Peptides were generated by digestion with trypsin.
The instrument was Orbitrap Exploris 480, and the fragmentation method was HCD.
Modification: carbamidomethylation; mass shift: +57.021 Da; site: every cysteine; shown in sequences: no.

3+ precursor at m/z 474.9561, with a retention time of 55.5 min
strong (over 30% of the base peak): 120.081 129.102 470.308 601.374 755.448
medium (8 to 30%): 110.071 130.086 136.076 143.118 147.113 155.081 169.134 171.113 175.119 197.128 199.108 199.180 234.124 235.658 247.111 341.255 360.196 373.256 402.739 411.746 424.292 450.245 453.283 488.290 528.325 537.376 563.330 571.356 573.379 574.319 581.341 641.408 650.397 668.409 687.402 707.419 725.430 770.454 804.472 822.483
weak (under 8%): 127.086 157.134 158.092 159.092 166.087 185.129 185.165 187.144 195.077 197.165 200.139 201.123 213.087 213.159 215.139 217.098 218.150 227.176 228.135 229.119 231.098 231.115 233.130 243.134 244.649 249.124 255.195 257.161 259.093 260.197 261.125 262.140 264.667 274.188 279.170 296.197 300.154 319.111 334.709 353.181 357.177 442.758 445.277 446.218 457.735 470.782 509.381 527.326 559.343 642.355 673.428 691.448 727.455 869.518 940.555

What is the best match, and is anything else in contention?
KLVM[Oxidation]IPGPTPVVR
Estimated probability: 99%

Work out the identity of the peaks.
  175.119 y1
  274.188 y2
  373.256 y3
  470.308 y4
  235.658 y4++
  571.356 y5
  668.409 y6
  334.709 y6++
  725.430 y7
  822.483 y8
  411.746 y8++
  341.255 b3
  488.290 b4
  244.649 b4++
  601.374 b5
  755.448 b7
  158.092 y1-NH3
  257.161 y2-NH3
  453.283 y4-NH3
  650.397 y6-H2O
  707.419 y7-H2O
  804.472 y8-H2O
  402.739 y8-H2O++
  424.292 b4-CH4SO
  537.376 b5-CH4SO
  691.448 b7-CH4SO
  573.379 a5
  727.455 a7
  296.197 internal PVV
  353.181 internal PGPT
  360.196 internal LVM[Oxidation]

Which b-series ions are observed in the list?
b3, b4, b5 and b7.

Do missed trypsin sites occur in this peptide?
1, namely after K1.

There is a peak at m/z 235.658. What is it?
m/z 235.658 is y4++: the last 4 residues (PVVR), charge 2+.